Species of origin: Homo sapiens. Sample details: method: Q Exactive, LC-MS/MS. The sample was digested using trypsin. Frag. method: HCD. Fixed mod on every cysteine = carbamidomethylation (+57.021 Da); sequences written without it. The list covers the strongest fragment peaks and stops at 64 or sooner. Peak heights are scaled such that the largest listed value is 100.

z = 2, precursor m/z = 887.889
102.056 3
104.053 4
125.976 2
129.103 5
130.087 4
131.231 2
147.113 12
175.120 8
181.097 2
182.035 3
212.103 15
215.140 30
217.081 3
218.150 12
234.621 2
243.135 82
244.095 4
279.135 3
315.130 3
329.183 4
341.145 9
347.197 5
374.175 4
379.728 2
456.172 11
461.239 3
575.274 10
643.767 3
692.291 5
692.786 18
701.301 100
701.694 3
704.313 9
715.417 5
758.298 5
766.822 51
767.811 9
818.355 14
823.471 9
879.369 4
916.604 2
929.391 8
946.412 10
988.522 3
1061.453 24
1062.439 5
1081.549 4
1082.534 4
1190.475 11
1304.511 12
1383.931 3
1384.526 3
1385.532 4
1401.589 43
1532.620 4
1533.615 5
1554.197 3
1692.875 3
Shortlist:
1. LEMPNEDQNENNEAK - near certain, 99%
PTMs: none
Calculated mass: 1773.7476 Da
Backbone bonds with an ion: 13 of 14
From protein: Pseudouridylate synthase RPUSD4, mitochondrial (RPUSD4, Q96CM3)
Position in protein: 358-372
Taxon: Homo sapiens
Observed mass: 1773.763 Da
Ions assigned: 147.11 [y1], 218.15 [y2], 347.20 [y3], 461.24 [y4], 575.27 [y5], 704.31 [y6], 818.36 [y7], 946.41 [y8], 1061.45 [y9], 1190.48 [y10], 1304.51 [y11], 1401.59 [y12], 701.30 [y12²⁺], 1532.62 [y13], 766.82 [y13²⁺], 243.14 [b2], 374.18 [b3], 129.10 [y1-H2O], 130.09 [y1-NH3], 329.18 [y3-H2O], 929.39 [y8-NH3], 643.77 [y11-H2O²⁺], 692.29 [y12-H2O²⁺], 692.79 [y12-NH3²⁺], 758.30 [y13-NH3²⁺], 215.14 [a2], 879.37 [parent-NH3²⁺], 212.10 [int. PN], 244.10 [int. NE], 315.13 [int. NEA], 341.15 [int. PNE], 456.17 [int. PNED], 102.06 [immonium E], 104.05 [immonium M], 1533.62 [y13 13C]